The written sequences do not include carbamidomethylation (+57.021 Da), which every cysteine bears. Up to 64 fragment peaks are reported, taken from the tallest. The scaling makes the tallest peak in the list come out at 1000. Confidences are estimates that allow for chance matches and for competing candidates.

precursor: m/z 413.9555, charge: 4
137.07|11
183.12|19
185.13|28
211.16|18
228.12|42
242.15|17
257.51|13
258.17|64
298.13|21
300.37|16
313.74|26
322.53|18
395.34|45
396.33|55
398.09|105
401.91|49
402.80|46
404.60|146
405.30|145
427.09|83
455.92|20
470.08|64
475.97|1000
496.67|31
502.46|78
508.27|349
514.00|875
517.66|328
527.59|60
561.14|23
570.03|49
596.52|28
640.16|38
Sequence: LNFSHGSHEEHK[Label:13C(6)15N(2)]GR[Label:13C(6)15N(4)] [0.99]
Formula: C57[13C]12H103N19[15N]6O22; Precursor error: -0.3 ppm; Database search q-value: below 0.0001; Protein match: Pyruvate kinase (pyk, Q99TG5); Organism: Staphylococcus aureus; Measured neutral mass: 1651.793 Da; Order not fixed by the main ion series: H5-S7, H8-E10, H11-G13
Interpreted peaks:
y1	185.13
y4^2+	258.17
y7^2+	455.92
y10^2+	596.52
y10^3+	398.09
y11^3+	427.09
y12^3+	475.97
y13^3+	514.00
b2	228.12
b10^2+	570.03

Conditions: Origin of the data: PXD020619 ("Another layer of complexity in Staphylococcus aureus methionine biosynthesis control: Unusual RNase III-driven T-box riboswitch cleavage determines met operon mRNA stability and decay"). The sample was obtained from Staphylococcus aureus subsp. aureus str. Newman. Sample conditions: strain: Newman; material: cells; medium: chemically defined medium without methionine; treatment: methionine addition after methionine deprivation; dose: 10 mM methionine. Proteins were proteolysed with trypsin. Low-resolution MS/MS; allow 0.5 m/z on fragment masses.